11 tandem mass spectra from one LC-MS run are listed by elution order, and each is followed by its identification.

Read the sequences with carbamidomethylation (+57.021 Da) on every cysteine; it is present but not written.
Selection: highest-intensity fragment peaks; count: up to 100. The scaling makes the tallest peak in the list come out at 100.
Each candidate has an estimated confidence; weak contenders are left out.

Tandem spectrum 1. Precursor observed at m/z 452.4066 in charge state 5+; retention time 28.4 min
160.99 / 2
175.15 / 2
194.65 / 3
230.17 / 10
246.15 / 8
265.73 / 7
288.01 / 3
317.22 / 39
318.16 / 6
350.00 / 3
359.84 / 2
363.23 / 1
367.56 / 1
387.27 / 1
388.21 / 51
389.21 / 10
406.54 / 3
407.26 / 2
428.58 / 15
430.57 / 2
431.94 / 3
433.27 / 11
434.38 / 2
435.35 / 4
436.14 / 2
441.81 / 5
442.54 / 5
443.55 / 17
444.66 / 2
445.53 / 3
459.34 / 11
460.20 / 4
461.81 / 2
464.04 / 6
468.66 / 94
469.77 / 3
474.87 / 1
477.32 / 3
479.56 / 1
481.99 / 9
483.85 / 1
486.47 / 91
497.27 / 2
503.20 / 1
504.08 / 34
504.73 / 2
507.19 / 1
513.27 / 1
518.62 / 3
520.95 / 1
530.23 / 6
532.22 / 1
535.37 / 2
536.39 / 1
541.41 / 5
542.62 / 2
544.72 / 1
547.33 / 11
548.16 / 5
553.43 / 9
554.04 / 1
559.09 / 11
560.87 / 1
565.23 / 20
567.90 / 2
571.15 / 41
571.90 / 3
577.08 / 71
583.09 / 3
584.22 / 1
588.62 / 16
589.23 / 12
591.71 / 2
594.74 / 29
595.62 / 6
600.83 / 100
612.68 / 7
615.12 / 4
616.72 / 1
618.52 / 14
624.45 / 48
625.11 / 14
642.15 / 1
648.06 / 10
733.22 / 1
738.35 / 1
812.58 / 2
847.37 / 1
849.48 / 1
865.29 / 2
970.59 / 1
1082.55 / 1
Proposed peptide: HSDSGSDSKHEASASSSAAAAAAR (confidence 99%)
Formula: C87H140N32O39; Backbone bonds with an ion: 9 of 23; Neutral mass: 2256.997 Da
Assigned peaks: y1 at 175.15 | y4 2+ at 194.65 | y5 2+ at 230.17 | y2 at 246.15 | y6 2+ at 265.73 | y3 at 317.22 | y4 at 388.21 | y4 M+1 at 389.21 | y10 2+ at 431.94 | y5 at 459.34 | y5 M+1 at 460.20 | y6 at 530.23 | b17 3+ at 553.43 | b6 at 571.15 | b18 3+ at 577.08 | b19 3+ at 600.83 | b20 3+ at 624.45 | b21 3+ at 648.06

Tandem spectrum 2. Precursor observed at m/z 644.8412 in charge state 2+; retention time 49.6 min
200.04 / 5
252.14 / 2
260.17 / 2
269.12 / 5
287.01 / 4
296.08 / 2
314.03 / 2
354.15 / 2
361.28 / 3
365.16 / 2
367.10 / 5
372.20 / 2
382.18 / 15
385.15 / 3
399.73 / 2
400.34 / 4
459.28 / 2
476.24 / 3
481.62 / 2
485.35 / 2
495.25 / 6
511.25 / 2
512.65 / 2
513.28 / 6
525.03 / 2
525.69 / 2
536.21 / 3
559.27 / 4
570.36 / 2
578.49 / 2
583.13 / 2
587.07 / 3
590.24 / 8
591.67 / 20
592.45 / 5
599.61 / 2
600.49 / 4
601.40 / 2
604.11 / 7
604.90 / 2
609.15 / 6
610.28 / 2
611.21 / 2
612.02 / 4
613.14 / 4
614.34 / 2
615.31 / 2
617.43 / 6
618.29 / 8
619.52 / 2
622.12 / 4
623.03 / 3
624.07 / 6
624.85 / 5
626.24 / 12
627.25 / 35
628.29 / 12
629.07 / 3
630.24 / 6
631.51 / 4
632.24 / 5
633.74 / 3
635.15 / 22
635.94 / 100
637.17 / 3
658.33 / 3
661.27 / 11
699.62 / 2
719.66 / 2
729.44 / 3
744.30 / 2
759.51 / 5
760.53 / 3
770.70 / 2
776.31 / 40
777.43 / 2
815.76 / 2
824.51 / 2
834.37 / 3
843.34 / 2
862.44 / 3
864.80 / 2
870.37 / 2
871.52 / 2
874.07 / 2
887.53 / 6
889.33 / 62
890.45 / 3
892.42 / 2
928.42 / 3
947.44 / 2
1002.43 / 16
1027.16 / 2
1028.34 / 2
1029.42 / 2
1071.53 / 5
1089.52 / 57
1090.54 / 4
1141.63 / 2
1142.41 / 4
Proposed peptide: AQSIIDANDTLK (confidence 99%)
Formula: C54H93N15O21; Backbone bonds with an ion: 10 of 11; Neutral mass: 1287.668 Da
Assigned peaks: b2 at 200.04 | y2 at 260.17 | b3-H2O at 269.12 | b3 at 287.01 | y3 at 361.28 | a4 at 372.20 | b4-H2O at 382.18 | y4 at 476.24 | b5-H2O at 495.25 | b5 at 513.28 | y5 at 590.24 | b6-NH3 at 611.21 | b6 at 628.29 | precursor-H2O 2+ at 635.94 | y6 at 661.27 | y7 at 776.31 | y7 M+1 at 777.43 | y8 at 889.33 | y8 M+1 at 890.45 | b9 at 928.42 | y9 at 1002.43 | b10 at 1029.42 | y10-H2O at 1071.53 | y10 at 1089.52 | y10 M+1 at 1090.54 | b11 at 1142.41

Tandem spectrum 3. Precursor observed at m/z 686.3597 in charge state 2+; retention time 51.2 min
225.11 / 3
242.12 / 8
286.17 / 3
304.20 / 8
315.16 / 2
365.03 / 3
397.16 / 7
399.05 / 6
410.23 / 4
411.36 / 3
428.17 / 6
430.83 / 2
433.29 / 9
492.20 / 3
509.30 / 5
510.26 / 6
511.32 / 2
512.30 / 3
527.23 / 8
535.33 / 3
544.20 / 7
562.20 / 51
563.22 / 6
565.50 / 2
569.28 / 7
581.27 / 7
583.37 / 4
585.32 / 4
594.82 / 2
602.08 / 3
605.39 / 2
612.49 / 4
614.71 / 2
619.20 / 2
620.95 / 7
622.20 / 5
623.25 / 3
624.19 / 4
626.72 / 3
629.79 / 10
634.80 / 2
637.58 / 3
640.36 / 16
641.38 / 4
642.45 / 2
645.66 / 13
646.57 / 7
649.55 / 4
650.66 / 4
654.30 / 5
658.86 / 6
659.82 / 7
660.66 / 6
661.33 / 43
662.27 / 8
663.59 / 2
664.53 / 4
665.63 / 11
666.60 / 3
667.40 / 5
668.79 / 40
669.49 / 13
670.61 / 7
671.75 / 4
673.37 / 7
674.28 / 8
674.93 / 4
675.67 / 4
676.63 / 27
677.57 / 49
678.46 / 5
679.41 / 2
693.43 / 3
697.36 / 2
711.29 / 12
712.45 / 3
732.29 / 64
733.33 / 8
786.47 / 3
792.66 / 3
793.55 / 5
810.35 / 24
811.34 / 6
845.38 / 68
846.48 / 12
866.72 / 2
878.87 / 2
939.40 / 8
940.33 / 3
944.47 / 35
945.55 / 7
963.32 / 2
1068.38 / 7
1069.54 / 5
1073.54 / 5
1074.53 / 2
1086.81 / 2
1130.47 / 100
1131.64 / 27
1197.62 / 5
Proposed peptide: LQGEVLAVEEER (confidence 99%)
Formula: C58H98N16O22; Backbone bonds with an ion: 11 of 11; Neutral mass: 1370.705 Da
Assigned peaks: b2-NH3 at 225.11 | b2 at 242.12 | y2 at 304.20 | b4-H2O at 410.23 | b4 at 428.17 | y3 at 433.29 | b5-H2O at 509.30 | b5-NH3 at 510.26 | b5-NH3 M+1 at 511.32 | b5 at 527.23 | y4-H2O at 544.20 | y4 at 562.20 | y4 M+1 at 563.22 | y11 2+ at 629.79 | b6 at 640.36 | b6 M+1 at 641.38 | y5 at 661.33 | y5 M+1 at 662.27 | precursor-H2O 2+ at 677.57 | b7-H2O at 693.43 | b7 at 711.29 | b7 M+1 at 712.45 | y6 at 732.29 | y6 M+1 at 733.33 | b8 at 810.35 | b8 M+1 at 811.34 | y7 at 845.38 | y7 M+1 at 846.48 | b9 at 939.40 | b9 M+1 at 940.33 | y8 at 944.47 | y8 M+1 at 945.55 | b10 at 1068.38 | b10 M+1 at 1069.54 | y9 at 1073.54 | y9 M+1 at 1074.53 | y10 at 1130.47 | y10 M+1 at 1131.64 | b11 at 1197.62

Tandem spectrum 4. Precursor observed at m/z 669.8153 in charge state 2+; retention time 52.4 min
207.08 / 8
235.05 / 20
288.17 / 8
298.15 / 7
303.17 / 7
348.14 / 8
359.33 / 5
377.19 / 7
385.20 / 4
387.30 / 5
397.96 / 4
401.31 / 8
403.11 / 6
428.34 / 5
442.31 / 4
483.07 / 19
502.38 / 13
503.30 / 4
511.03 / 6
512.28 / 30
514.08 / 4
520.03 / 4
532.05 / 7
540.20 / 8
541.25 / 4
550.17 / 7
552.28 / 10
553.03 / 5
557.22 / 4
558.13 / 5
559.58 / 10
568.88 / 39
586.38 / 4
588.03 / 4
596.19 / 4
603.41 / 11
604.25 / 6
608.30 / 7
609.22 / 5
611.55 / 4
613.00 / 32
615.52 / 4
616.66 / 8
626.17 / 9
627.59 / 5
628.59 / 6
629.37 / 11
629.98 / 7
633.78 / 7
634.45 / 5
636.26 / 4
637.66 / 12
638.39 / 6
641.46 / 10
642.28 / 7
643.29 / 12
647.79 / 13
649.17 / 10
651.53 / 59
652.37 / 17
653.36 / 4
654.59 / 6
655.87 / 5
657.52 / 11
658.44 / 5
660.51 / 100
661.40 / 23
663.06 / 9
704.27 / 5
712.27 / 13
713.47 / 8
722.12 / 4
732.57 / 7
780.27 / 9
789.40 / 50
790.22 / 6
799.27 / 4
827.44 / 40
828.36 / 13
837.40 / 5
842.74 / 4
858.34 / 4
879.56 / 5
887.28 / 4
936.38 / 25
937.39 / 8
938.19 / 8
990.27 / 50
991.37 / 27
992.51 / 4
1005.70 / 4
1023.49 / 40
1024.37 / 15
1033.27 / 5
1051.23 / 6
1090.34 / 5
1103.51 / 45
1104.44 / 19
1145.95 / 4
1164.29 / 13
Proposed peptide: DSLSM[Oxidation]GDDTLLR (confidence 99%)
Formula: C53H91N15O23S; Backbone bonds with an ion: 8 of 11; Neutral mass: 1337.616 Da
Assigned peaks: b3-H2O at 298.15 | b4-H2O at 385.20 | y3 at 401.31 | b4 at 403.11 | y4 at 502.38 | y4 M+1 at 503.30 | y9 2+ at 512.28 | b5 at 550.17 | y10 2+ at 568.88 | y11-H2O 2+ at 603.41 | precursor-H2O 2+ at 660.51 | b7-H2O at 704.27 | b7 at 722.12 | y7 at 789.40 | y7 M+1 at 790.22 | b8 at 837.40 | y8 at 936.38 | y8 M+1 at 937.39 | b9 at 938.19 | y9 at 1023.49 | y9 M+1 at 1024.37 | b11 at 1164.29

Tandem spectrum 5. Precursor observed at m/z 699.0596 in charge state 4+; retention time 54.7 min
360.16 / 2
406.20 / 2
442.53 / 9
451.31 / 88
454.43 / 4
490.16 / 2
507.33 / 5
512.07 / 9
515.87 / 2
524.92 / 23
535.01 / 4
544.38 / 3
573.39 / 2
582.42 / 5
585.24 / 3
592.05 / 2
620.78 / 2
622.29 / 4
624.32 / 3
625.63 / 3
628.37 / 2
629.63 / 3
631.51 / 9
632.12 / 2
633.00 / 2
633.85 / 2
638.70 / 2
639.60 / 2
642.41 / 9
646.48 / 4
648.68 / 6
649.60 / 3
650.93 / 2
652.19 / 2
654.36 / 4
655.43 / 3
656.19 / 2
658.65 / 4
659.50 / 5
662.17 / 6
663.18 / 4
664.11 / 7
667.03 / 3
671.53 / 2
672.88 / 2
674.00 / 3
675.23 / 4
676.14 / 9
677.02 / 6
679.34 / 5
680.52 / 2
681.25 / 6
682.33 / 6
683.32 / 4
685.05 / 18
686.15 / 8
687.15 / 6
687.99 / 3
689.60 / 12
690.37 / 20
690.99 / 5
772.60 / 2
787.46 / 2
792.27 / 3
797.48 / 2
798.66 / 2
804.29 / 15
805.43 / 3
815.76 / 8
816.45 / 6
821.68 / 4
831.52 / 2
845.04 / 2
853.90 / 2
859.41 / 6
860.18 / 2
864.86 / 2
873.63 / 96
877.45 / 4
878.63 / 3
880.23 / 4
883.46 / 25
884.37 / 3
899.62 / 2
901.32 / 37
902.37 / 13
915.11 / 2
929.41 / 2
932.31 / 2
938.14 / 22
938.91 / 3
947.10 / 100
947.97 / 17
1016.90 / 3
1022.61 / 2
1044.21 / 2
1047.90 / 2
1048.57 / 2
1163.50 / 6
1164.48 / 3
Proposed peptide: M[Oxidation]GQAGSTISNSHAQPFDFPDDNQNAK (confidence 90%)
Formula: C116H173N35O44S; Backbone bonds with an ion: 4 of 25; Neutral mass: 2792.209 Da
Assigned peaks: y8 2+ at 451.31 | y9 2+ at 524.92 | b14-H2O 2+ at 685.05 | y7 at 804.29 | y7 M+1 at 805.43 | b17 2+ at 873.63 | y8 at 901.32 | y8 M+1 at 902.37 | b18-H2O 2+ at 938.14 | b18 2+ at 947.10 | y10 at 1163.50 | y10 M+1 at 1164.48

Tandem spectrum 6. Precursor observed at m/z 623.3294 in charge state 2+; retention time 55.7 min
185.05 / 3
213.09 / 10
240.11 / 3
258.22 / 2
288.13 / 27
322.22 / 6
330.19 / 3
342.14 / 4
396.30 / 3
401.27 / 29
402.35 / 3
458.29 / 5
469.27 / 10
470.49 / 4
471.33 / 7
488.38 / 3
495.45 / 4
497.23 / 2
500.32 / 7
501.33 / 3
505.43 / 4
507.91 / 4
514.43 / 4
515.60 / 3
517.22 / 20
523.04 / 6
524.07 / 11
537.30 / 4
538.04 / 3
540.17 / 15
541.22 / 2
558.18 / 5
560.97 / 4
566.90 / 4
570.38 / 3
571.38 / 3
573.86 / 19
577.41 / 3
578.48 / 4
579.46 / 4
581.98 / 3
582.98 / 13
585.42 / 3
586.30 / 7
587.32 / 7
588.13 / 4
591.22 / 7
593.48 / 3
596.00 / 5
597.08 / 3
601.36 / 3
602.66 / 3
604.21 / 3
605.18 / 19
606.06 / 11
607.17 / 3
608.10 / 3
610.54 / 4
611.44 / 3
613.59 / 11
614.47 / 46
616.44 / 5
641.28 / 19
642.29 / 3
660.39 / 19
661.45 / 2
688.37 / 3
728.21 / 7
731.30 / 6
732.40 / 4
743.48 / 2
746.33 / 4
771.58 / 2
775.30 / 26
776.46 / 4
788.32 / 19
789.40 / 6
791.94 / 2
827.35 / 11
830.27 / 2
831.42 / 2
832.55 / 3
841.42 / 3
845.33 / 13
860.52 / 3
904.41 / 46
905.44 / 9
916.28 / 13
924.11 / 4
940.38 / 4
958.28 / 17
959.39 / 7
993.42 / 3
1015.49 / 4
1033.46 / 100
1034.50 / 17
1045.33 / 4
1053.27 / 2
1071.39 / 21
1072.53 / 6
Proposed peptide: VLEEDCVILR (confidence 99%)
Formula: C53H92N14O18S; Backbone bonds with an ion: 9 of 9; Neutral mass: 1244.644 Da
Assigned peaks: a2 at 185.05 | b2 at 213.09 | y2 at 288.13 | b3 at 342.14 | y3 at 401.27 | y3 M+1 at 402.35 | y4 at 500.32 | y8 2+ at 517.22 | y9 2+ at 573.86 | b5 at 586.30 | precursor-H2O 2+ at 614.47 | y5 at 660.39 | y5 M+1 at 661.45 | b6-H2O at 728.21 | b6 at 746.33 | y6 at 775.30 | y6 M+1 at 776.46 | b7-H2O at 827.35 | b7 at 845.33 | y7 at 904.41 | y7 M+1 at 905.44 | b8-H2O at 940.38 | b8 at 958.28 | b8 M+1 at 959.39 | y8-H2O at 1015.49 | y8 at 1033.46 | y8 M+1 at 1034.50 | b9 at 1071.39 | b9 M+1 at 1072.53

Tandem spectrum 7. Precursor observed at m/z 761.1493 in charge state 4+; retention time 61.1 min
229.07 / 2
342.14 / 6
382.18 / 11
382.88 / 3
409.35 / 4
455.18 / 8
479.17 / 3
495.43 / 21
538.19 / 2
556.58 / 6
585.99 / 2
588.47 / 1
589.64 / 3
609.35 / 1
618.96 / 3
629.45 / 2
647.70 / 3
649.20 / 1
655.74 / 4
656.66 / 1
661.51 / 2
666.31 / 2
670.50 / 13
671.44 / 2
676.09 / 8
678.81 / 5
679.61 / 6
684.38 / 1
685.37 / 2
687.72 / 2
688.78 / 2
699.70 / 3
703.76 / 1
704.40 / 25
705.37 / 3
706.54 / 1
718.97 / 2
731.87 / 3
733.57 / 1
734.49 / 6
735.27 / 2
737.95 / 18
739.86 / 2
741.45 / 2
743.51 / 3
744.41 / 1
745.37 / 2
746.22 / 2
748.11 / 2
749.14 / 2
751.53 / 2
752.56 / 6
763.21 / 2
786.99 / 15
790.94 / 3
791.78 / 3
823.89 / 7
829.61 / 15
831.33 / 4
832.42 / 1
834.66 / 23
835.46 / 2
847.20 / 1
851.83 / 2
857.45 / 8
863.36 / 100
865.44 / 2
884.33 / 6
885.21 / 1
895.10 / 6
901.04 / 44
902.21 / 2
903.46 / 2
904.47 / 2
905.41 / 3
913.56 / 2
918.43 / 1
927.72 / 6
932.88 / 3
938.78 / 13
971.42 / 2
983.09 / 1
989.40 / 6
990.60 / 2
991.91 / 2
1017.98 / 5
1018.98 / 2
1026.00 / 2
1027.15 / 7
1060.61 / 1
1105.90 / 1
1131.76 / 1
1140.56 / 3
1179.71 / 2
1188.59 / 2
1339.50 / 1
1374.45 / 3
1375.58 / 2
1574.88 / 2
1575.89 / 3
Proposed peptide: DILITQM[Oxidation]GTAQSVSLKPGPVPEPGAEPHR (confidence 99%)
Formula: C132H217N37O43S; Backbone bonds with an ion: 12 of 28; Neutral mass: 3040.568 Da
Assigned peaks: b3 at 342.14 | y7 2+ at 382.18 | b4 at 455.18 | y9 2+ or b9 2+ at 495.43 | y13 2+ at 670.50 | y14 2+ at 734.49 | y22 3+ at 737.95 | y7-H2O at 745.37 | y7-H2O M+1 at 746.22 | y23 3+ at 786.99 | y15 2+ at 790.94 | y24 3+ at 829.61 | b7 at 831.33 | b7 M+1 at 832.42 | y16 2+ at 834.66 | y25 3+ at 863.36 | y18 2+ at 927.72 | y27 3+ at 938.78 | b15 at 1574.88 | b15 M+1 at 1575.89

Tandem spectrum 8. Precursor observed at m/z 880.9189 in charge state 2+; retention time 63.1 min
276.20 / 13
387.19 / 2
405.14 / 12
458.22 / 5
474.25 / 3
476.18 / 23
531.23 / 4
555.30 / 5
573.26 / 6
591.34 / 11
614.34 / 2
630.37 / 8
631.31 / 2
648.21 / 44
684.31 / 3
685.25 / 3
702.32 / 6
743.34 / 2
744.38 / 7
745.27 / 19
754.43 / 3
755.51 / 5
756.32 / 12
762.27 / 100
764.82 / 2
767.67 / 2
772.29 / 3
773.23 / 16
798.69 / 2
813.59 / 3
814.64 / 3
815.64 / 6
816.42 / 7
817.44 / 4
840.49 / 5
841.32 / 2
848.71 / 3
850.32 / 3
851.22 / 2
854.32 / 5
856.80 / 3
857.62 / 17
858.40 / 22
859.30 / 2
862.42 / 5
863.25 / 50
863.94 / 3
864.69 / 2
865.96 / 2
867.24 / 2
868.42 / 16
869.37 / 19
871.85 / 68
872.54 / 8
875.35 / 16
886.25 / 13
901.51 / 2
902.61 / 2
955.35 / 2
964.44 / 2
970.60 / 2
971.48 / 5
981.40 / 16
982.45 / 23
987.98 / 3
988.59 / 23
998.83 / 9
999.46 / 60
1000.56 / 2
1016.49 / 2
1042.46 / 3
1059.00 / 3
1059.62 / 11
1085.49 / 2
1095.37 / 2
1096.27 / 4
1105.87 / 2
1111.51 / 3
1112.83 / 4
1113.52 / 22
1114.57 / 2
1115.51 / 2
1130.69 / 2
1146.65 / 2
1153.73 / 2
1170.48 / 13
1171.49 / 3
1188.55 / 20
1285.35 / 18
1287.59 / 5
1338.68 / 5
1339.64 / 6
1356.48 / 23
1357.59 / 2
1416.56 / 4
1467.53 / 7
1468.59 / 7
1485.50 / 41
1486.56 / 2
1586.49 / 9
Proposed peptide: NTEEVEAILNGDAETR (confidence 99%)
Formula: C71H117N21O31; Backbone bonds with an ion: 12 of 15; Neutral mass: 1759.823 Da
Assigned peaks: y2 at 276.20 | y3 at 405.14 | y4-H2O at 458.22 | b4 at 474.25 | y4 at 476.18 | b5-H2O at 555.30 | y5 at 591.34 | y6 at 648.21 | b6-H2O at 684.31 | b6-NH3 at 685.25 | b6 at 702.32 | a7 or y7-NH3 at 745.27 | b7-NH3 at 756.32 | y7 at 762.27 | b7 at 773.23 | a8 or y8-NH3 at 858.40 | b8-H2O at 868.42 | b8-NH3 at 869.37 | precursor-H2O 2+ at 871.85 | y8 at 875.35 | b8 at 886.25 | b9-H2O at 981.40 | b9-NH3 at 982.45 | y9 at 988.59 | b9 at 999.46 | b9 M+1 at 1000.56 | y10-NH3 at 1042.46 | y10 at 1059.62 | b10-H2O at 1095.37 | b10 at 1113.52 | b10 M+1 at 1114.57 | b11 at 1170.48 | y11 at 1188.55 | y12 at 1287.59 | b13-H2O at 1338.68 | b13 at 1356.48 | b13 M+1 at 1357.59 | y13 at 1416.56 | b14-H2O at 1467.53 | b14-NH3 at 1468.59 | b14 at 1485.50 | b14 M+1 at 1486.56

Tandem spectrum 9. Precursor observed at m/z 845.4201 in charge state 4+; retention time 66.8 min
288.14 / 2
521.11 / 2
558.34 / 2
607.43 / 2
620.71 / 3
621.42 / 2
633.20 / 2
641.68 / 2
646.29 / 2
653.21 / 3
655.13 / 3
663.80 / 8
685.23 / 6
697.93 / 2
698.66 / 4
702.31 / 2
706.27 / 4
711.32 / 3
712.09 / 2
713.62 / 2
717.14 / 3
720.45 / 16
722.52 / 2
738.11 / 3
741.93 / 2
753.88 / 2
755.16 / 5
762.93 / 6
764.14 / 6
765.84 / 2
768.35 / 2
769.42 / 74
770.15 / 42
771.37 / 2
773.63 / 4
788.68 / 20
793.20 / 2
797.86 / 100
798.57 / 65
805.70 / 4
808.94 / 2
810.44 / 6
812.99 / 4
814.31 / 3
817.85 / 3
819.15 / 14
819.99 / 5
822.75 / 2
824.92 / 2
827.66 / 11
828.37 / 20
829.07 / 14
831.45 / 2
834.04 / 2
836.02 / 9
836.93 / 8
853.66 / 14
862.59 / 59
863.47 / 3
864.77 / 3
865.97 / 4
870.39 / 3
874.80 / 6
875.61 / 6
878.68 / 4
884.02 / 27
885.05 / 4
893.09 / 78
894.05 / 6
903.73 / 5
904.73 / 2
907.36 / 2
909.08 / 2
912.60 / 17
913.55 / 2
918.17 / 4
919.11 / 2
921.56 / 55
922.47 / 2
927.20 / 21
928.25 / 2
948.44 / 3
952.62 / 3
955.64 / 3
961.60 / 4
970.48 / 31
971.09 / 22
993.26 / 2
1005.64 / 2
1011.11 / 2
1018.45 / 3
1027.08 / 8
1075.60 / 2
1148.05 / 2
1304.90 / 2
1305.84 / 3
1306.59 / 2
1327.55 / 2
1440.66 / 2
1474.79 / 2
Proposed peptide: LPHNATTGYEELLSEEGPAEPTDGALQGGLRR (confidence 99%)
Formula: C144H228N42O52; Backbone bonds with an ion: 9 of 31; Neutral mass: 3377.651 Da
Assigned peaks: y5 at 558.34 | b12 2+ at 663.80 | b13 2+ at 720.45 | y15 2+ at 769.42 | y16 2+ at 797.86 | b15 2+ at 828.37 | y17-H2O 2+ or y8-NH3 at 853.66 | y17 2+ at 862.59 | y8 at 870.39 | b16-H2O 2+ at 884.02 | b16 2+ at 893.09 | b17-H2O 2+ at 912.60 | b17 2+ at 921.56 | y18 2+ at 927.20 | b9 at 955.64 | y20 2+ at 1027.08

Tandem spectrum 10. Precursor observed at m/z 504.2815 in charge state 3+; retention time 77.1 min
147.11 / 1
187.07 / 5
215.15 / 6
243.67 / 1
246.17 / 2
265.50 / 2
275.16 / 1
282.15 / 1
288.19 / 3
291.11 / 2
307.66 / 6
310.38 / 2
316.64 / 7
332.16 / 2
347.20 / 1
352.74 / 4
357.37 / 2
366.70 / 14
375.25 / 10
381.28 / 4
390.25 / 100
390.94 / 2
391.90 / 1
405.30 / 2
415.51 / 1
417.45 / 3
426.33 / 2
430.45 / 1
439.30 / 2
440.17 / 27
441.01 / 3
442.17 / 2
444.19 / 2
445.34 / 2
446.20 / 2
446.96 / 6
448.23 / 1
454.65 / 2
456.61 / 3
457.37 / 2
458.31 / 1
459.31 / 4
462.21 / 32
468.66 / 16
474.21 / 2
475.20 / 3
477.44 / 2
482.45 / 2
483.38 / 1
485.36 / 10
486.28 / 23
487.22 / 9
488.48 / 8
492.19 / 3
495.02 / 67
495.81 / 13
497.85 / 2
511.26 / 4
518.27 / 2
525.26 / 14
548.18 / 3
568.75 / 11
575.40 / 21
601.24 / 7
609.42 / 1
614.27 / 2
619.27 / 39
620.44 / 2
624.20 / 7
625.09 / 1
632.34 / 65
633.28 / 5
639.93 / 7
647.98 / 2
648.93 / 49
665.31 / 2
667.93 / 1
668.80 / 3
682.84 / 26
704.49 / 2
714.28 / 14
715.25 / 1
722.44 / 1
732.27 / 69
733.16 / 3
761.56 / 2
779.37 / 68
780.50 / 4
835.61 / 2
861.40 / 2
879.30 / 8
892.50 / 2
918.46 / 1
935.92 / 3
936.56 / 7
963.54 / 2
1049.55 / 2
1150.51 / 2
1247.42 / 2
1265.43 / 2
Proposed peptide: TLFWAIFGLSEVK (confidence 99%)
Formula: C75H111N15O18; Backbone bonds with an ion: 10 of 12; Neutral mass: 1509.823 Da
Assigned peaks: a2 at 187.07 | b2 at 215.15 | y5 2+ at 288.19 | y6 2+ at 316.64 | b6 2+ at 366.70 | y3 at 375.25 | y7 2+ at 390.25 | b7 2+ at 440.17 | y8 2+ at 446.96 | y4 at 462.21 | b8 2+ at 468.66 | y9 2+ at 482.45 | b9 2+ at 525.26 | b4 at 548.18 | b10 2+ at 568.75 | y5 or y10 2+ at 575.40 | b5-H2O at 601.24 | y6-H2O at 614.27 | b5 at 619.27 | b5 M+1 at 620.44 | y6 at 632.34 | y11 2+ at 648.93 | b12 2+ at 682.84 | b6-H2O at 714.28 | b6-H2O M+1 at 715.25 | b6 at 732.27 | b6 M+1 at 733.16 | y7 at 779.37 | y7 M+1 at 780.50 | b7-H2O at 861.40 | b7 at 879.30 | y8 at 892.50 | b8 at 936.56 | b9 at 1049.55 | b11 at 1265.43

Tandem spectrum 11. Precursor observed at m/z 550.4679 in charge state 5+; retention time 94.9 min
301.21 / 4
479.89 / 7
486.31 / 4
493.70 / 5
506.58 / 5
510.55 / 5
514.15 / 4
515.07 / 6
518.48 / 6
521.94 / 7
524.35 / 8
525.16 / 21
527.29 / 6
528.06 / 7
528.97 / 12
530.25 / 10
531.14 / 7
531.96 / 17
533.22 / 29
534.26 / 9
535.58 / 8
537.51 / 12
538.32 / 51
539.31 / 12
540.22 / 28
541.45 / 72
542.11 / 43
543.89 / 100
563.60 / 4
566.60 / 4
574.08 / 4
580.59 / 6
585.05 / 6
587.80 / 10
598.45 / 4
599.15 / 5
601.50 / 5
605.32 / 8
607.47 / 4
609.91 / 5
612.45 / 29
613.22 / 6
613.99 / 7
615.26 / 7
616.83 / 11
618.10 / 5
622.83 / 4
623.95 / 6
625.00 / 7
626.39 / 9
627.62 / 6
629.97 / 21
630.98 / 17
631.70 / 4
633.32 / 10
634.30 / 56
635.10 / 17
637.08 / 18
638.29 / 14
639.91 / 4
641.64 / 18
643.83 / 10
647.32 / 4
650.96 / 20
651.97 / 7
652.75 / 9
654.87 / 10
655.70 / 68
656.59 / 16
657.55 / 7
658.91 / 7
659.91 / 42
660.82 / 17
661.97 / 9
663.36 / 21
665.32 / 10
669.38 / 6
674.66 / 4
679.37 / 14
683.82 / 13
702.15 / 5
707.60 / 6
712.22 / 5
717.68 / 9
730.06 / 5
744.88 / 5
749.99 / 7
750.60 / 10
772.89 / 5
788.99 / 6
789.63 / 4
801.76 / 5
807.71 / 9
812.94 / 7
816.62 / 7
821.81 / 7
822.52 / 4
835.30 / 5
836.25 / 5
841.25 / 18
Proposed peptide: WVSRWASLADSYSDAGLPEDGPGRR (confidence 98%)
Formula: C120H178N36O39; Backbone bonds with an ion: 1 of 24; Neutral mass: 2747.303 Da
Assigned peaks: y5 at 542.11

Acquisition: Species in the dataset: Mus musculus and Rattus norvegicus. The study characterises the subunit composition and interactomes of native TRPC channel complexes in rodent brain by affinity purification of solubilised plasma membrane fractions with TRPC isoform-specific antibodies, followed by LC-MS/MS. Purifications from rat and mouse brain use different detergents, and purifications from TRPC knockout mouse brains serve as specificity controls. Brain plasma membrane-enriched fractions solubilised in ComplexioLyte CL-47 or CL-91; anti-TRPC antibody affinity purification on Dynabeads; SDS-PAGE, lanes split at 50 kDa, in-gel tryptic digest; nanoLC C18, positive-mode DDA on LTQ Orbitrap XL or Q Exactive HF-X. The sample: material: brain plasma membrane-enriched fraction; extract: solubilised in ComplexioLyte CL-91. The proteins underwent trypsin digestion. Fragments were measured at unit resolution, so match them within 0.5 m/z.